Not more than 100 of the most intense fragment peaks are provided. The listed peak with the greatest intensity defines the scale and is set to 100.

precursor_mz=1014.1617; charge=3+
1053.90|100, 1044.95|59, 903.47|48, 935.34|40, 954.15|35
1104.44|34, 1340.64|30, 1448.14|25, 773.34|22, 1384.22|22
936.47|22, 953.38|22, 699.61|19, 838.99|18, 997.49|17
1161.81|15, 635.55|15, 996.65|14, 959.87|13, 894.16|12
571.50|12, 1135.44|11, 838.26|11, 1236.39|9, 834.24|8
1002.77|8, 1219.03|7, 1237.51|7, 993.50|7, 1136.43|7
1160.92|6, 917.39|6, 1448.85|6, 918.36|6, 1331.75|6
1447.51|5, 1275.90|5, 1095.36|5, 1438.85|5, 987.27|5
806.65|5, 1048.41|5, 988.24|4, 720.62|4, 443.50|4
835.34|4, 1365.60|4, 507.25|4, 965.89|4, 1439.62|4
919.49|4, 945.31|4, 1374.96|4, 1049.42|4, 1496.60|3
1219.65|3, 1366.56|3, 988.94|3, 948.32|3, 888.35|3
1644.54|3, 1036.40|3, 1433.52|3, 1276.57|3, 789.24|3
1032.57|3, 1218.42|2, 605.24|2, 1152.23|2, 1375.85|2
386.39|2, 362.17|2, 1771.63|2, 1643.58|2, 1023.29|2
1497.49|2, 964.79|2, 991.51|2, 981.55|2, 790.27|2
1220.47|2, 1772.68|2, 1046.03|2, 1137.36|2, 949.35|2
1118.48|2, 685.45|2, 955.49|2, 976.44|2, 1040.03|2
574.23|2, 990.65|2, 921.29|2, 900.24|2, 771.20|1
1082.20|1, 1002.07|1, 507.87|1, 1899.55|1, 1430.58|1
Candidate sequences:
1. (tmt)-K(tmt)LANQQQQM(ox)METSITNDNESQQ (0.90)
2. (tmt)-K(tmt)LANQQQQMM(ox)ETSITNDNESQQ (0.05)
The fragments leave the site open.
Modifications: a TMT 6/10/11-plex tag on the N-terminus, a TMT 6/10/11-plex tag on K1 and oxidation on M9
Molecular formula: C117[13C]8H208N34[15N]2O47S2
Theoretical neutral mass: 3039.4643 Da
Source protein: Serine/threonine-protein phosphatase PP-Z1 (PPZ1, P26570)
Residues: 671-692
Species: Saccharomyces cerevisiae
Neutral mass: 3039.463 Da
Order not shown by the fragments: K1-A3, N4-Q5, N16-D17, N18-E19, S20-Q21
Fragment assignments (first sequence):
b14^2 1053.90
b14-18^2 or b14-17^2 1044.95
b11^2 903.47
y8 935.34
b15^2 1104.44
b19^2 1340.64
b21^2 1448.14
b9^2 773.34
y8 isotope 936.47
b12^2 953.38
b8^2 699.61
b13^2 997.49
b7^2 635.55
b5-17 996.65
b11-18^2 894.16
b6^2 571.50
y10 1135.44
b10^2 838.26
y11 1236.39
y7 834.24
y11 isotope 1237.51
y10 isotope 1136.43
y8-18 917.39
y9 1048.41
y7 isotope 835.34
y12 1365.60
b5^2 507.25
y9 isotope 1049.42
y13 1496.60
y12 isotope 1366.56
y14 isotope 1644.54
y5 605.24
b3^2 386.39
y3 362.17
y15 1771.63
y14 1643.58
y13 isotope 1497.49
y15 isotope 1772.68

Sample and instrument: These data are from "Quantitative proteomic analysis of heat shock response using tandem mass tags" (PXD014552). The sample was sourced from Saccharomyces cerevisiae. Experimental condition: run type: fraction series; method: TMT 2-plex, multinotch SPS-MS3, Orbitrap Fusion; fraction: super-fraction 2. Fragment masses are of low resolution, good to about 0.5 m/z.